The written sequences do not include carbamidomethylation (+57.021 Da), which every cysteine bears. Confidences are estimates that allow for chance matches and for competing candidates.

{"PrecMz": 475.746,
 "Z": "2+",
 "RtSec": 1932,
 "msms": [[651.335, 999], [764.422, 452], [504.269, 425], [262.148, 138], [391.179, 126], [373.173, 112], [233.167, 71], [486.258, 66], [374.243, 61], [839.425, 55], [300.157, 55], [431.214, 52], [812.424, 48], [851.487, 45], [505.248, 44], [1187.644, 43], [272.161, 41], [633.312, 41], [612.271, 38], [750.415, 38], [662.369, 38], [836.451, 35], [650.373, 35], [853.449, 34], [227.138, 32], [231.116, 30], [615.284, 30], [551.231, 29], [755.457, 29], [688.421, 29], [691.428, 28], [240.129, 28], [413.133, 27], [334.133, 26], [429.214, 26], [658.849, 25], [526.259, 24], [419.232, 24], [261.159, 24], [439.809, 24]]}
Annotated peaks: 504.27 [y4]; 651.34 [y5 +F]; 764.42 [y6 +L]; 300.16 [b3 +DAL]; 373.17 [y3-18]; 486.26 [y4-18]; 429.21 [b4-18]; 272.16 [a3]; 233.17 [int. LF-28]; 261.16 [int. LF]; 374.24 [int. LFI]
Best candidate: DALFIEDK
Assignment confidence: 99%
Alternative assignments: none
Chemical formula: C43H67N9O15 | Monoisotopic mass: 949.4757 Da | Explained intensity: 66% | Backbone bonds with an ion: 3 of 7 | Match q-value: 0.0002 | Precursor neutral mass: 949.477 Da | Order taken from the database: D1-A2, I5-K8

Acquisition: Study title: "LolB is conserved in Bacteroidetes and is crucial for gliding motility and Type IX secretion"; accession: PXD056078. The sample was sourced from Flavobacterium johnsoniae. Digestion: trypsin. The instrument in this experiment was timsTOF Pro.